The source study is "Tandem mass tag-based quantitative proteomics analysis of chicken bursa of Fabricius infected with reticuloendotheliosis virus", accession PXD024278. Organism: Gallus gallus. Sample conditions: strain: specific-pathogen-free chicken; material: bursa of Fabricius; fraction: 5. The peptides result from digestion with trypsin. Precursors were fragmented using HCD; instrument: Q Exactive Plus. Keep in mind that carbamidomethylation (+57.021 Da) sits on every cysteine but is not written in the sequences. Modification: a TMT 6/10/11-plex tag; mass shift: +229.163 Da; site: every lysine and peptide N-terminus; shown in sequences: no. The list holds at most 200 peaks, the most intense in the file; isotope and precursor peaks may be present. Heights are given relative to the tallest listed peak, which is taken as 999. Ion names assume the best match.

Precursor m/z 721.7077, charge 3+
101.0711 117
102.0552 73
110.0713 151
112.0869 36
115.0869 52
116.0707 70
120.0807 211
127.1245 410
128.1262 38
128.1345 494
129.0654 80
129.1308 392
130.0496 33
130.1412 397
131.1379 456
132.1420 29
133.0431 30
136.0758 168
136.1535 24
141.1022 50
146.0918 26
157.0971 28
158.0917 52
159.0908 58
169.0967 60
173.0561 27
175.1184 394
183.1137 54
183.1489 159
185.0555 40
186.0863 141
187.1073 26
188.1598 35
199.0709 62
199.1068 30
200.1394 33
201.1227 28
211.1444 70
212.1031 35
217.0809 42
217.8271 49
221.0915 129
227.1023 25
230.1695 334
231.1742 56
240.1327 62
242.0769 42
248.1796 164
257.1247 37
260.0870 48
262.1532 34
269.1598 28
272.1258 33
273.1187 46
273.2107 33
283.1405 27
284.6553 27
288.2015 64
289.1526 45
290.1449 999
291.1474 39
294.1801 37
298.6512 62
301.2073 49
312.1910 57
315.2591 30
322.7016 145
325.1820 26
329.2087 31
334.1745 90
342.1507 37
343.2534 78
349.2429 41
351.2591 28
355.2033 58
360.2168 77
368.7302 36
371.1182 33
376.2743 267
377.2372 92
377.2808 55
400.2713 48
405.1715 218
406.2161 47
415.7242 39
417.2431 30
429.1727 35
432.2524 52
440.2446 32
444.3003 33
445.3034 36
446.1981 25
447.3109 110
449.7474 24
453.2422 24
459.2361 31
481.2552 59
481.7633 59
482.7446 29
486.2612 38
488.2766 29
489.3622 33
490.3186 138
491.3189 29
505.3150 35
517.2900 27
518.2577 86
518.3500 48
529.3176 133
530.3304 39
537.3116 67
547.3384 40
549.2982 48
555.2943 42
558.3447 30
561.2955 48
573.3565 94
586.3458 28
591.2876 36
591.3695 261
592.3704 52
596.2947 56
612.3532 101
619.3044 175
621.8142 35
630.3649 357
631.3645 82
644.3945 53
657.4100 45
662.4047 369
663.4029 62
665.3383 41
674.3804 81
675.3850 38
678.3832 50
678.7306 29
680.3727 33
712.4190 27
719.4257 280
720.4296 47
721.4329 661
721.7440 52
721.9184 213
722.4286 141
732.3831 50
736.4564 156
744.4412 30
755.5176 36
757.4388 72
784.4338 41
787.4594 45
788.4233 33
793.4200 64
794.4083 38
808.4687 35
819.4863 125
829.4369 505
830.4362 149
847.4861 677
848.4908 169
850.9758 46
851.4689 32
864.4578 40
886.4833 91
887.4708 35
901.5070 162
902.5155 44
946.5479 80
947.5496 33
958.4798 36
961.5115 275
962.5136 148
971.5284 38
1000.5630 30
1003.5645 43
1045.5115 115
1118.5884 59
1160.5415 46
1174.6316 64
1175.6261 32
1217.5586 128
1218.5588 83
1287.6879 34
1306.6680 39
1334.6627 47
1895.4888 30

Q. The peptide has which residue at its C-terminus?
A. R, arginine.

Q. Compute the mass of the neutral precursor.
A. 2162.101 Da, i.e. (m/z − 1.00728) × 3.

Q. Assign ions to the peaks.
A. 175.1184 y1, 290.1449 y2, 405.1715 y3, 518.2577 y4, 619.3044 y5, 732.3831 y6, 829.4369 y7, 958.4798 y8, 1045.5115 y9, 1160.5415 y10, 1217.5586 y11, 596.2947 y17+++, 377.2372 b1, 490.3186 b2, 591.3695 b3, 662.4047 b4, 719.4257 b5, 847.4861 b6, 946.5479 b7, 1003.5645 b8, 1118.5884 b9, 1334.6627 b11, 158.0917 y1-NH3, 273.1187 y2-NH3, 406.2161 y7-H2O++, 573.3565 b3-H2O, 644.3945 b4-H2O, 349.2429 a1, 819.4863 a6, 129.0654 int(AG), 157.0971 int(VG), 173.0561 int(GD), 183.1489 int(PL-CO), 186.0863 int(GQ), 199.0709 int(SE-H2O), 199.1068 int(EP-CO), 211.1444 int(PL), 217.0809 int(SE), 227.1023 int(EP), 242.0769 int(GDS-H2O), 257.1247 int(AGQ), 260.0870 int(GDS), 294.1801 int(PLT-H2O), 312.1910 int(PLT), 101.0711 imm Q, 102.0552 imm E, 112.0869 imm R-NH3, 120.0807 imm F, 230.1695 tag ion, 127.1245 tag reporter, 128.1262 tag reporter, 128.1345 tag reporter, 129.1308 tag reporter, 130.1412 tag reporter, 131.1379 tag reporter, 132.1420 tag reporter isotope, 231.1742 tag ion isotope, 291.1474 y2 isotope, 491.3189 b2 isotope, 592.3704 b3 isotope, 663.4029 b4 isotope, 720.4296 b5 isotope, 830.4362 y7 isotope, 848.4908 b6 isotope, 947.5496 b7 isotope, 1218.5588 y11 isotope

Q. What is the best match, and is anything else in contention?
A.
  FLTAGQVGDSEPLTLN[Deamidated]DR: 0.99